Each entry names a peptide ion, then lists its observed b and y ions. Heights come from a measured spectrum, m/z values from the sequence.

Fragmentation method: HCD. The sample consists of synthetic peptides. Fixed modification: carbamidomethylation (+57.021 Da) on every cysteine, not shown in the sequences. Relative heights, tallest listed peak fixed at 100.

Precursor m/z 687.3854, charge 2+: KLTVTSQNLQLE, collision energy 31
<peaks>
(148.060, 42) y1
(242.186, 8) b2
(261.145, 100) y2
(343.234, 10) b3
(379.724, 3) b7^2
(389.203, 12) y3
(436.745, 32) b8^2
(442.302, 27) b4
(493.287, 32) b9^2
(543.350, 16) b5
(557.317, 6) b10^2
(613.859, 12) b11^2
(616.330, 2) y5
(630.382, 6) b6
(744.389, 6) y6
(758.441, 22) b7
(872.484, 69) b8
(985.568, 52) b9
(1113.626, 65) b10
(1226.710, 4) b11
</peaks>

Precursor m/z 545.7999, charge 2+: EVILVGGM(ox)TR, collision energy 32
<peaks>
(175.119, 3) y1
(229.118, 67) b2
(276.167, 1) y2
(318.660, 3) y6^2
(342.202, 43) b3
(455.286, 12) b4
(480.223, 10) y4
(537.245, 100) y5
(636.313, 84) y6
(749.397, 54) y7
(862.482, 21) y8
</peaks>

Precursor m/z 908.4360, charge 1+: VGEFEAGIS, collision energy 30
<peaks>
(157.097, 29) b2
(286.140, 100) b3
(433.208, 42) b4
(562.251, 37) b5
(633.288, 32) b6
(690.309, 77) b7
(803.393, 16) b8
</peaks>

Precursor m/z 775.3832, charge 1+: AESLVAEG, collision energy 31
<peaks>
(201.087, 64) b2
(205.082, 15) y2
(276.119, 8) y3
(288.119, 100) b3
(375.187, 8) y4
(401.203, 57) b4
(500.271, 31) b5
(571.309, 8) b6
(700.351, 6) b7
</peaks>

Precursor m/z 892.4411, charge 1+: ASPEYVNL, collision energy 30
<peaks>
(246.145, 51) y2
(385.172, 79) b4
(508.277, 25) y4
(548.235, 100) b5
(647.304, 60) b6
(734.372, 89) y6
</peaks>

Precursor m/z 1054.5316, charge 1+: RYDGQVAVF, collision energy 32
<peaks>
(320.172, 8) b2
(435.199, 100) b3
(492.220, 10) b4
(620.279, 5) b5
(719.347, 4) b6
(790.384, 10) b7
(889.453, 16) b8
</peaks>

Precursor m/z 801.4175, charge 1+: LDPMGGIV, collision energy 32
<peaks>
(118.086, 3) y1
(231.170, 4) y2
(326.171, 16) b3
(345.213, 4) y4
(457.212, 6) b4
(476.254, 4) y5
(514.233, 17) b5
(571.254, 63) b6
(573.307, 100) y6
(684.339, 45) b7
(688.333, 4) y7
</peaks>

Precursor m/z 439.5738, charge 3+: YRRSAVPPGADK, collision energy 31
<peaks>
(147.113, 33) y1
(238.640, 3) b3^2
(244.129, 5) y5^2
(262.140, 13) y2
(282.156, 2) b4^2
(292.656, 8) y6^2
(317.675, 3) b5^2
(333.177, 1) y3
(367.209, 12) b6^2
(390.198, 1) y4
(415.735, 11) b7^2
(464.262, 3) b8^2
(476.273, 1) b3
(487.251, 8) y5
(492.772, 34) b9^2
(499.275, 2) y10^2
(528.291, 31) b10^2
(584.304, 13) y6
(585.804, 100) b11^2
(733.410, 4) b6
</peaks>

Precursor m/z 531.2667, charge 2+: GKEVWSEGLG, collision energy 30
<peaks>
(186.124, 22) b2
(189.123, 30) y2
(246.145, 18) y3
(315.166, 15) b3
(375.187, 8) y4
(408.698, 2) b7^2
(414.235, 41) b4
(437.209, 14) b8^2
(462.219, 18) y5
(493.751, 4) b9^2
(600.314, 32) b5
(648.299, 13) y6
(816.389, 13) b7
(873.410, 100) b8
(986.494, 4) b9
</peaks>

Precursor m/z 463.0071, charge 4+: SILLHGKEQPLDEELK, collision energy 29
<peaks>
(147.113, 19) y1
(201.123, 35) b2
(260.197, 34) y2
(314.207, 5) b3
(317.158, 1) y5^2
(368.545, 5) b10^3
(373.700, 1) y6^2
(389.239, 6) y3
(422.227, 23) y7^2
(474.912, 66) y12^3
(503.788, 6) b9^2
(512.607, 22) y13^3
(518.282, 21) y4
(550.302, 100) y14^3
(552.314, 6) b10^2
(564.350, 2) b5
(587.996, 16) y15^3
(608.856, 2) b11^2
(614.825, 1) y10^2
(633.309, 66) y5
(643.335, 20) y11^2
(666.370, 2) b12^2
(711.865, 38) y12^2
(730.891, 1) b13^2
(746.393, 9) y6
(768.407, 8) y13^2
(843.446, 20) y7
</peaks>